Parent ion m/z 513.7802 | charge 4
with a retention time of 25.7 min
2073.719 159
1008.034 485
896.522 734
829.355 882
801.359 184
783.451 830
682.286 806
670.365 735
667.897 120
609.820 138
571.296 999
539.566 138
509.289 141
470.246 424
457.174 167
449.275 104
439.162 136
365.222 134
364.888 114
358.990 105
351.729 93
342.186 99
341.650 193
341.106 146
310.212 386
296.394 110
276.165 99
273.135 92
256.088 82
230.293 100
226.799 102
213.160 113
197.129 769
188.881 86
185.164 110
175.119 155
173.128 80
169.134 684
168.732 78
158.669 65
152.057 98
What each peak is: 175.119 y1 +R, 276.165 y2 +T, 470.246 y4 +GH, 571.296 y5 +T, 670.365 y6 +V, 783.451 y7 +L, 896.522 y8 +I, 364.888 y10 3+ +PV, 667.897 y12-H2O 2+, 341.106 b4-H2O, 682.286 b7-H2O, 341.650 b7-H2O 2+, 829.355 b8-H2O, 169.134 internal-PV-CO, 185.164 internal-VI-CO, 197.129 internal-PV, 213.160 internal-VI, 310.212 internal-IPV, 342.186 internal-ANR, 365.222 y10 3+ isotope
Putative IDs: {"EGGDANRFIPVILVTGHTR": 0.90}
Modified residues: none; Elemental formula: C90H146N28O27; Theoretical neutral mass: 2051.0912 Da; Precursor error: +0.2 ppm; Bond coverage: 8 of 18; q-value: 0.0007; Source protein: Single domain receiver protein CleA (cleA, A0A0H3C5X2)

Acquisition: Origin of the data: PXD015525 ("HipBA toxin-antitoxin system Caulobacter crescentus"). Source organism: Caulobacter vibrioides NA1000. The study examines three hipBA toxin-antitoxin modules in Caulobacter crescentus and their role in antibiotic persistence and phosphorylation of aminoacyl-tRNA synthetases. These runs are an initial phosphoproteome of unstressed wild-type NA1000 in exponential growth, analysed as strong cation exchange fractions enriched for phosphopeptides. Recorded for this sample: strain: NA1000; material: cells; genotype: wild type; time: exponential phase; medium: PYE; extract: SCX fraction, IMAC phosphopeptide enrichment. The protease here was trypsin. Instrument used: Q Exactive. Fragmentation used: HCD.